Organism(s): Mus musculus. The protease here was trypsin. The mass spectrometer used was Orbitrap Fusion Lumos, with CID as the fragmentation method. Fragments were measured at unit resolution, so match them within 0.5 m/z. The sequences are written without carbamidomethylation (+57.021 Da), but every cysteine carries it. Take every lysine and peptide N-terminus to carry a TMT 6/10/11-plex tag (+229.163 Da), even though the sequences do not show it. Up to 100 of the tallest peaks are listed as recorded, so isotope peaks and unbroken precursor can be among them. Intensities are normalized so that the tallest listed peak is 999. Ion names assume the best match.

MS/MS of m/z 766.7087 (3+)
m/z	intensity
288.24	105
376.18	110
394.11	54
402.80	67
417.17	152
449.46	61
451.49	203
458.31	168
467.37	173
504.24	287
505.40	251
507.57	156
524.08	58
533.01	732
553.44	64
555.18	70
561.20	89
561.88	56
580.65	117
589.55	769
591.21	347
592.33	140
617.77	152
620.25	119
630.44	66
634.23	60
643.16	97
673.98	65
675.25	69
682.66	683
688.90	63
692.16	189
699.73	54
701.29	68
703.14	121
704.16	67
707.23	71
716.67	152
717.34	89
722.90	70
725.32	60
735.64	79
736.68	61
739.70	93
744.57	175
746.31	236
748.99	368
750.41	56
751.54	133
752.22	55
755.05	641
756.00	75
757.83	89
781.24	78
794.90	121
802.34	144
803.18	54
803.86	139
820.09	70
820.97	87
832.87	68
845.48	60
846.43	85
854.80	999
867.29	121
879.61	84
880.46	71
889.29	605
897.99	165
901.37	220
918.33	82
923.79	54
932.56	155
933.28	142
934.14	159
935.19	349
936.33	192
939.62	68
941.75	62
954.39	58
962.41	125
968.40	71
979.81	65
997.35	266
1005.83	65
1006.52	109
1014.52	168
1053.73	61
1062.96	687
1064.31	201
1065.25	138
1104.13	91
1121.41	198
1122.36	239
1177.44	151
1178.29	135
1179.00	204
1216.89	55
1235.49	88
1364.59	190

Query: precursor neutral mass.
2297.104 Da, where the mass equals 3 times (m/z − 1.00728).

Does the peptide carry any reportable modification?
No.

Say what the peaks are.
288.24 y2 | 417.17 y3 | 504.24 y4 | 561.20 y9++ | 589.55 b8++ | 591.21 y5 | 592.33 y5 13C | 617.77 y10++ | 682.66 b9++ | 692.16 y6 | 739.70 b10++ | 794.90 b11-H2O++ | 802.34 y7-H2O | 803.18 y7-H2O 13C | 803.86 b11++ | 820.09 y7 | 854.80 y14++ or b12++ | 897.99 b13++ | 933.28 b6 | 935.19 y8 | 936.33 y8 13C | 1005.83 b15++ | 1062.96 b16++ | 1064.31 b7 | 1065.25 b7 13C | 1121.41 y9 | 1177.44 b8 | 1178.29 b8 13C

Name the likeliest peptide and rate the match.
#1 LCSNTQMLWDQTSSEIR (99%)

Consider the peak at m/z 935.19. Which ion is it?
The signal at m/z 935.19 corresponds to y8, namely the last 8 residues (DQTSSEIR), charge 1+.

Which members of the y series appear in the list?
y2, y3, y4, y5, y6, y7, y8, y9 and y10.

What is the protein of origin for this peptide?
Retinol dehydrogenase 16 (Rdh16, O54909), residues 219 to 235; it is shared, with other genes numbering 2.